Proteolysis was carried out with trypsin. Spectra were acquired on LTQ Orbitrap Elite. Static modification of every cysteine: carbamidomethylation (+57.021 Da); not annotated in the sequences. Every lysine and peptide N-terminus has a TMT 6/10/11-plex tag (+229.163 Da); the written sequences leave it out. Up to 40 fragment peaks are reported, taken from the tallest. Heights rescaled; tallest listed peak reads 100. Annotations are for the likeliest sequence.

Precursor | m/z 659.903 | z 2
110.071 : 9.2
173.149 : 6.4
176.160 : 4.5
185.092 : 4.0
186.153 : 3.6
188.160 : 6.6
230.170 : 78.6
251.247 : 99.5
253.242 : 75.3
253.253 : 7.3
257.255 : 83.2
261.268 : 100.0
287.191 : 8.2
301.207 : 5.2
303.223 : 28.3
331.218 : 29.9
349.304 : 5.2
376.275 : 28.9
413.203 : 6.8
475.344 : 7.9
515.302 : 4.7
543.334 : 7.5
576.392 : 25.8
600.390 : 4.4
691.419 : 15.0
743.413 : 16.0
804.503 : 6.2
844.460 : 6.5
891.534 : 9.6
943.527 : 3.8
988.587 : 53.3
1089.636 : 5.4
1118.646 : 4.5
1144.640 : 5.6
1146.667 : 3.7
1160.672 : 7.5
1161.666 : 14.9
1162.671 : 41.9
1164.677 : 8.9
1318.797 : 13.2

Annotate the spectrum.
230.170  cleaved tag
303.223  a1
331.218  b1
376.275  y1
413.203  internal PSLD
475.344  y2
515.302  b3
576.392  y3
691.419  y4
743.413  b5
804.503  y5
844.460  b6
891.534  y6
943.527  b7
988.587  y7
1318.797  precursor

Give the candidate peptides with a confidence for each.
TPSLDTVK
Reliability: 99%

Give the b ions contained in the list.
b1, b3, b5, b6 and b7.

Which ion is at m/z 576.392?
mz=576.392; ion=y3; description=the last 3 residues (TVK), charge 1+

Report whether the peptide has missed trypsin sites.
Missed cleavages: none.

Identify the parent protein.
Cilia- and flagella-associated protein 206 (MGAL_10B006720, A0A8B6GA24), residues 75 to 82.